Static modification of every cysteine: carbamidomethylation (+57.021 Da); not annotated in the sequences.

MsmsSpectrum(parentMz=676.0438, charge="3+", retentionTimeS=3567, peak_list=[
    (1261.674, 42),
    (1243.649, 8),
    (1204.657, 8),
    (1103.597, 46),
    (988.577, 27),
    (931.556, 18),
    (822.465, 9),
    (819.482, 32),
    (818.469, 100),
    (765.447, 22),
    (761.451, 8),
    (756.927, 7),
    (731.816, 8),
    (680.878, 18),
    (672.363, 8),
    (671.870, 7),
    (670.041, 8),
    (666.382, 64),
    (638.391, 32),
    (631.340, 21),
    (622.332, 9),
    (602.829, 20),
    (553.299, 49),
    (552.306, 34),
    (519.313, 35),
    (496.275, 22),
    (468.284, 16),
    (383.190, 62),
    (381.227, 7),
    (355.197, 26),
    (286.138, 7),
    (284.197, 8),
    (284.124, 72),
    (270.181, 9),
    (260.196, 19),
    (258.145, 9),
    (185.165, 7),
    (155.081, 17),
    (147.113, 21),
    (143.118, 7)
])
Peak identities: 147.113 is y1, 260.196 is y2, 284.124 is b3, 284.197 is internal-GIL, 286.138 is internal-DGI, 553.299 is b5, 622.332 is y12-H2O++, 631.340 is y12++, 666.382 is b6, 670.041 is precursor-H2O+++, 671.870 is y13-H2O++, 672.363 is y13-NH3++, 680.878 is y13++, 765.447 is b7, 1243.649 is y12-H2O, 1261.674 is y12
Interpretation: GEPLRIVNTSDVSDGILLK - 0.85
Elemental formula: C88H152N24O30; Explained intensity: 40%; Backbone bonds with an ion: 6 of 18; Source protein: Intermembrane lipid transfer protein VPS13C (Vps13c, Q8BX70); Position in protein: 1487-1505; Protein's organism: Mus musculus; Precursor neutral mass: 2025.110 Da

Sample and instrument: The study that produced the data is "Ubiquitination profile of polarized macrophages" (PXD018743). The analysed material came from Mus musculus. Experimental condition: material: macrophages; treatment: vehicle (PBS); extract: K-ε-GG ubiquitin remnant peptide enrichment. Digested with trypsin. Tandem mass spectra were obtained on Q Exactive by means of HCD fragmentation.